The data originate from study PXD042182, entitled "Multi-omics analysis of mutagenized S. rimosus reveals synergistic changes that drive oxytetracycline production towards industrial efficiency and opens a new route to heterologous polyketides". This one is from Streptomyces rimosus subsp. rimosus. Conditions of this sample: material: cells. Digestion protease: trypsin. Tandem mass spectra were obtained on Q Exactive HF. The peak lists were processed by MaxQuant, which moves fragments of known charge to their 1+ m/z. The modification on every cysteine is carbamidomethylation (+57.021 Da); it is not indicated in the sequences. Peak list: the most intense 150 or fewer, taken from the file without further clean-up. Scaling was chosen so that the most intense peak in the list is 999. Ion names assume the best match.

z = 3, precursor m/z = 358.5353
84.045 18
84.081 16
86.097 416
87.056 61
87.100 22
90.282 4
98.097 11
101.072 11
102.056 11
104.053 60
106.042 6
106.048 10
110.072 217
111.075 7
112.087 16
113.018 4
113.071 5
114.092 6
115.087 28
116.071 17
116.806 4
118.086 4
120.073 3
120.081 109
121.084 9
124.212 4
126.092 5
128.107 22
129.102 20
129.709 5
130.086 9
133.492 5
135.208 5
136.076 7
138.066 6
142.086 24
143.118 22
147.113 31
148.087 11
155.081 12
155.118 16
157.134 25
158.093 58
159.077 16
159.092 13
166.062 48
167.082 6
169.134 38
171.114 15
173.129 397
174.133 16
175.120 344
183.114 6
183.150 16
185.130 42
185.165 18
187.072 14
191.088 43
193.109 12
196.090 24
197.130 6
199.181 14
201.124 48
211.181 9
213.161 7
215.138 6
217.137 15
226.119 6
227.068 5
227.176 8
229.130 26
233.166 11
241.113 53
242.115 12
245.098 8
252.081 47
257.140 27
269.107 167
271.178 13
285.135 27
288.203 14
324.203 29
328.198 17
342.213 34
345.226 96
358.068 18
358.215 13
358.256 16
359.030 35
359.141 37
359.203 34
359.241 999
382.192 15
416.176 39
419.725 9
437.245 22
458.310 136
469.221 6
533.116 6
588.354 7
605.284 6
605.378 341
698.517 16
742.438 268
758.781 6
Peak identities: 175.12: y(1) +R, 288.20: y(2) +L, 345.23: y(3) +G, 458.31: y(4) +L, 605.38: y(5) +F, 742.44: y(6) +H, 437.25: y(7)^2+ +M, 201.12: b(2) +SL, 469.22: b(4) +MH, 158.09: y(1)-17, 271.18: y(2)-17, 328.20: y(3)-17, 588.35: y(5)-17, 183.11: b(2)-18, 173.13: a(2), 143.12: internal LG-28, 171.11: internal LG, 241.11: internal MH-28, 257.14: internal HF-28, 269.11: internal MH, 285.14: internal HF, 382.19: internal LMH, 416.18: internal MHF, 86.10: imm(L/I), 104.05: imm(M), 110.07: imm(H), 112.09: imm(R-17), 120.08: imm(F), 87.10: imm(L/I) isotope, 111.08: imm(H) isotope, 121.08: imm(F) isotope, 174.13: a(2) isotope, 242.12: internal MH-28 isotope
Peptide call: SLMHFLGLR
Assignment confidence: 99%
PTMs: none
Error: -1.0 ppm
Bond coverage: 7 of 8
From protein: Flavin-dependent thymidylate synthase (thyX, A0ABY3YYY9)
Species: Streptomyces rimosus
Stretches of unproven order: S1-L2